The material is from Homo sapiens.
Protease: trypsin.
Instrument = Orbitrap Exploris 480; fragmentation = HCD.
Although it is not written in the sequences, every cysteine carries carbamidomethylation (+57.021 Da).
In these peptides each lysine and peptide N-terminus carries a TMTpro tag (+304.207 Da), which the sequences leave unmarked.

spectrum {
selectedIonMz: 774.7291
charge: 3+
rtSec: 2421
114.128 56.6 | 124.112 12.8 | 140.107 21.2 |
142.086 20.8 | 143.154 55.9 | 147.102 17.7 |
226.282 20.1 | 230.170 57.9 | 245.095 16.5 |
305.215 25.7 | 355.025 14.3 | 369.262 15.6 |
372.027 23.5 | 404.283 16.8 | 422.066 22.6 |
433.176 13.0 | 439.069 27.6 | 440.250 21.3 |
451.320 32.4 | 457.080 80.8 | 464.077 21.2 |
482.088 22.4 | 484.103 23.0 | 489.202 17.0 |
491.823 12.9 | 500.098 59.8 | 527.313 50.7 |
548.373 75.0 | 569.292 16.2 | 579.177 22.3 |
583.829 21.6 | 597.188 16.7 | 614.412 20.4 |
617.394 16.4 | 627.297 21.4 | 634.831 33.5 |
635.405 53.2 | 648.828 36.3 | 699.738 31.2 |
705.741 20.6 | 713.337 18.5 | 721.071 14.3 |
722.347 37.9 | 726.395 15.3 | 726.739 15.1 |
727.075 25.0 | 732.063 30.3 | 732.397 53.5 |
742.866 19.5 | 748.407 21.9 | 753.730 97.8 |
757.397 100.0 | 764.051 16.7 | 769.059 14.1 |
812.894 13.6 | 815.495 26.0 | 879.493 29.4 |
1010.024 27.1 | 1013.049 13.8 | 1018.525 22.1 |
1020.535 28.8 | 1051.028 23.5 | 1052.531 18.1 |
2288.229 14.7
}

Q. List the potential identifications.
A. KGSGDY(ph)M(ox)PM(ox)SPK
Estimated probability: 99%

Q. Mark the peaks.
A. 305.215 = whole tag; 369.262 = b1++; 440.250 = y5++; 451.320 = y1; 527.313 = b5++; 548.373 = y2; 617.394 = y3-H2O; 635.405 = y3; 648.828 = b6++; 713.337 = b7-H2O++; 722.347 = b7++; 769.059 = precursor-NH3+++; 815.495 = y5-CH4SO; 879.493 = y5

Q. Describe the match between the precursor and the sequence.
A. Theoretical m/z 774.7279; mass error +1.6 ppm.

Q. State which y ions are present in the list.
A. y1, y2, y3 and y5.

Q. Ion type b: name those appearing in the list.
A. b1, b5, b6 and b7.

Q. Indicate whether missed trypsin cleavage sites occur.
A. 1 in total, after K1.